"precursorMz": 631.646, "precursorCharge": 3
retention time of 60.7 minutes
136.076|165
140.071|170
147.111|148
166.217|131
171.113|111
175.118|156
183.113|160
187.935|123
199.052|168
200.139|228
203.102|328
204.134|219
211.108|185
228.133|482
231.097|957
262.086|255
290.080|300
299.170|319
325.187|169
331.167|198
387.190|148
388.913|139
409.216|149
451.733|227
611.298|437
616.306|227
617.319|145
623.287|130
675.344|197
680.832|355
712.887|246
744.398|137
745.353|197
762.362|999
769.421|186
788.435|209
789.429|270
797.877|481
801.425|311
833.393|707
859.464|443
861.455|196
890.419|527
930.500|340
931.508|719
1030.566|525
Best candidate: LNAAYETIDRHAESFR, probability 99%
Monoisotopic mass: 1891.9177 Da; Matched intensity: 40%; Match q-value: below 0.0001; Protein: acetate--CoA ligase (BATR1942_12650, A0ABM5M020); Location: 42-57; Taxon: Bacillus atrophaeus; Order not shown by the fragments: T7-D9, R10-E13, S14-F15
Identified fragments:
ion	m/z
y1	175.12
y3	409.22
y7 2+	451.73
y10 2+	616.31
y11 2+	680.83
y12 2+	762.36
y13 2+	797.88
y14 2+	833.39
y15 2+	890.42
b2	228.13
b3	299.17
b2-NH3	211.11
b7-H2O	745.35
a2	200.14
imm Y	136.08

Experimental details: Organism(s): Bacillus atrophaeus ATCC 9372. Proteolysis: trypsin. Analysis was carried out on Q Exactive HF.